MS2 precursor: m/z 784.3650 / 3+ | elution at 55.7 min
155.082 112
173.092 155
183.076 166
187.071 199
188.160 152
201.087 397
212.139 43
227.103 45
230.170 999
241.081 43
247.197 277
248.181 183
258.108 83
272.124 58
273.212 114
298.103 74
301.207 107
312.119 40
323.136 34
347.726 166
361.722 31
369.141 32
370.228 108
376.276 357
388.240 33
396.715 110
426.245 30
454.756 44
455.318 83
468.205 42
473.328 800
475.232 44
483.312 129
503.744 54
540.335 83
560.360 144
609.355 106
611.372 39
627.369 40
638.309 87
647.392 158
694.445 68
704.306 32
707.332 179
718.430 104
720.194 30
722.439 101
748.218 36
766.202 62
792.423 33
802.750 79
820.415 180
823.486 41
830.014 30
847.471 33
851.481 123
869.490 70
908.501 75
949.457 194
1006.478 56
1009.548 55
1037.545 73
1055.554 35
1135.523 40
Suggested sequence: [TMT6plex]-AS[Phospho]LGS[Phospho]LEGEAEAEASSPK[TMT6plex], probability 0.99
Mods: a TMT 6/10/11-plex tag on the N-terminus, phosphorylation on S2, phosphorylation on S5 and a TMT 6/10/11-plex tag on K18; Elemental formula: C87[13C]8H159N21[15N]2O41P2; Mass error: -0.7 ppm; Backbone bonds with an ion: 9 of 17; Stretches of unproven order: L3-G4, S5-A12
Ion assignments:
* 230.17 = whole tag
* 473.33 = y2
* 376.28 = y1
* 949.46 = b7-H3PO4
* 820.42 = b6-H3PO4
* 707.33 = b5-H3PO4
* 647.39 = y4
* 560.36 = y3
* 483.31 = b3-H3PO4
* 273.21 = a1
* 370.23 = b2-H3PO4
* 301.21 = b1
* 718.43 = y5
* 638.31 = b4
* 540.34 = b4-H3PO4
* 258.11 = internal GEA
* 455.32 = y2-H2O
* 272.12 = internal AEA
* 1006.48 = b8-H3PO4
* 468.21 = b2
* 1135.52 = b9-H3PO4
* 847.47 = y6

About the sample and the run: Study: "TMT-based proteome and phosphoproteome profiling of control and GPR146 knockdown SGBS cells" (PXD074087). In terms of species, the sample is from Homo sapiens. The study asks how the orphan receptor GPR146 shapes protein abundance and phosphorylation signalling in human SGBS preadipocytes. Control and GPR146 knockdown cells (three replicates each) were multiplexed with TMT6plex and analysed as total proteome input and as TiO2-enriched phosphopeptides, each fractionated by high-pH reversed phase. Sample conditions: strain: SGBS; material: preadipocyte cells; extract: TiO2-enriched phosphopeptides; multiplexed conditions: control and GPR146 knockdown, 3 replicates each. The digest was prepared with trypsin. Measured on Orbitrap Fusion Lumos (HCD).